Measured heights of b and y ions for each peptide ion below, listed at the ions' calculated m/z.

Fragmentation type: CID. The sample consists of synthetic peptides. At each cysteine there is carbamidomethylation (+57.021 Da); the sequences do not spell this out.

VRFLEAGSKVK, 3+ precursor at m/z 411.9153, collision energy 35
• (128.592, 0.06) b2^2
• (147.113, 0.04) y1
• (231.158, 0.03) y4^2
• (246.181, 0.04) y2
• (256.177, 0.06) b2
• (258.668, 0.01) b4^2
• (259.668, 0.16) y5^2
• (295.187, 1.00) y6^2
• (323.190, 0.21) b5^2
• (358.708, 0.16) b6^2
• (359.708, 0.06) y7^2
• (374.276, 0.10) y3
• (403.245, 0.21) b3
• (461.308, 0.21) y4
• (489.785, 0.04) y9^2
• (494.782, 0.03) b9^2
• (516.329, 0.33) b4
• (518.330, 0.58) y5
• (544.317, 0.20) b10^2
• (567.835, 0.04) y10^2
• (589.367, 0.45) y6
• (645.372, 0.67) b5
• (716.409, 0.07) b6
• (718.409, 0.06) y7
• (773.430, 0.02) b7
• (860.462, 0.02) b8
• (988.557, 0.01) b9

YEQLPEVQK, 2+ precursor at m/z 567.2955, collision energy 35
• (275.171, 0.04) y2
• (293.113, 0.28) b2
• (300.671, 0.04) y5^2
• (374.240, 0.04) y3
• (421.172, 0.42) b3
• (485.764, 0.03) y8^2
• (503.282, 0.04) y4
• (534.256, 0.45) b4
• (600.335, 1.00) y5
• (631.309, 0.02) b5
• (713.419, 0.36) y6
• (760.351, 0.02) b6
• (841.478, 0.47) y7
• (859.420, 0.04) b7
• (970.520, 0.02) y8
• (987.478, 0.06) b8

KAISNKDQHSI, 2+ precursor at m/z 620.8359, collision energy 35
• (200.139, 0.09) b2
• (313.223, 0.31) b3
• (356.193, 0.34) y3
• (400.255, 0.11) b4
• (484.251, 0.23) y4
• (511.773, 1.00) b9^2
• (521.270, 0.51) y9^2
• (555.289, 0.94) b10^2
• (556.788, 0.46) y10^2
• (599.278, 0.26) y5
• (642.393, 0.23) b6
• (727.373, 0.06) y6
• (757.420, 0.51) b7
• (841.416, 0.09) y7
• (928.448, 0.09) y8
• (1022.538, 0.17) b9
• (1041.532, 0.14) y9
• (1112.569, 0.20) y10

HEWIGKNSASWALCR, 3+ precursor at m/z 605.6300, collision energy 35
• (267.109, 0.17) b2
• (335.150, 0.05) y2
• (353.179, 0.02) y5^2
• (376.198, 0.07) b6^2
• (433.219, 0.06) b7^2
• (448.234, 0.21) y3
• (453.188, 0.11) b3
• (476.735, 0.09) b8^2
• (512.254, 0.08) b9^2
• (519.271, 0.36) y4
• (532.751, 0.02) y9^2
• (555.770, 0.05) b10^2
• (566.272, 0.22) b4
• (596.798, 0.21) y10^2
• (623.294, 0.09) b5
• (625.309, 0.20) y11^2
• (648.810, 0.09) b11^2
• (681.851, 0.17) y12^2
• (684.328, 0.09) b12^2
• (705.350, 0.25) y5
• (740.870, 0.02) b13^2
• (751.389, 0.11) b6
• (774.891, 1.00) y13^2
• (792.382, 0.42) y6
• (820.886, 0.04) b14^2
• (839.412, 0.45) y14^2
• (863.419, 0.11) y7
• (865.432, 0.04) b7
• (950.451, 0.11) y8
• (952.464, 0.03) b8
• (1023.501, 0.03) b9
• (1064.494, 0.07) y9
• (1110.533, 0.01) b10